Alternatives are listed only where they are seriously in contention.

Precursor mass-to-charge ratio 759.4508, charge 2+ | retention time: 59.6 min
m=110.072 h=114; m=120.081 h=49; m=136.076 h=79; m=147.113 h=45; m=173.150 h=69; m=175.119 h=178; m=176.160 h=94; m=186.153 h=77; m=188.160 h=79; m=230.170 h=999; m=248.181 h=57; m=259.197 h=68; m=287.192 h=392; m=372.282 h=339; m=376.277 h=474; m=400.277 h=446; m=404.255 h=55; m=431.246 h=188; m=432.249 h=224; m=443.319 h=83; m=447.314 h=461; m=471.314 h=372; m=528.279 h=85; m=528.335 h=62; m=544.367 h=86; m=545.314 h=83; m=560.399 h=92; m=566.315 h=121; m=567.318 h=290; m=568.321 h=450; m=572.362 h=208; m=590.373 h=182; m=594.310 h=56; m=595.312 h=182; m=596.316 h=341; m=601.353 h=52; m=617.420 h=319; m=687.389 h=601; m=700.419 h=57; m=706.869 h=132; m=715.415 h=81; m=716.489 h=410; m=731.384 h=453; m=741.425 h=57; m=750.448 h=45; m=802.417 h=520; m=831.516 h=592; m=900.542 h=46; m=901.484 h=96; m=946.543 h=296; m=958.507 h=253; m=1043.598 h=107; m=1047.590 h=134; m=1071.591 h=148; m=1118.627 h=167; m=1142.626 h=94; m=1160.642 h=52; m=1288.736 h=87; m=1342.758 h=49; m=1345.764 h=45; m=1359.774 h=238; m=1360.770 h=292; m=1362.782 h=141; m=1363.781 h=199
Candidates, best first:
  (+229.16)-GIATN(+0.98)DVGIAK(+229.16), high, 99%
Chemical formula: C61[13C]8H118N14[15N]2O21 | Monoisotopic mass: 1516.8867 Da | Mass error: +0.3 ppm | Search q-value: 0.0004 | Source protein: Electron transfer flavoprotein-ubiquinone oxidoreductase (Etf-QO, Q7JWF1) | Protein positions: 202-212 | Organism: Drosophila melanogaster | Observed mass: 1516.887 Da
Fragment annotation: y1 at 376.277, y2 at 447.314, y3 at 560.399, y4 at 617.420, y5 at 716.489, y6 at 831.516, y7 at 946.543, y8 at 1047.590, y9 at 1118.627, b1 at 287.192, b2 at 400.277, b3 at 471.314, b4 at 572.362, b5 at 687.389, b6 at 802.417, b7 at 901.484, b8 at 958.507, b9 at 1071.591, b10 at 1142.626, a1 at 259.197, a2 at 372.282, a3 at 443.319, a4 at 544.367, a9 at 1043.598, precursor-H2O^2 at 750.448, whole tag at 230.170

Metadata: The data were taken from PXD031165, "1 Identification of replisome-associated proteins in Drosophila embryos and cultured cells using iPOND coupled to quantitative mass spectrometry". The sample derives from Drosophila melanogaster. Conditions of this sample: extract: iPOND streptavidin pull-down of EdU-labelled nascent chromatin; multiplexed conditions: EdU pulse and thymidine chase replicates. The peptides result from digestion with trypsin. These are HCD spectra.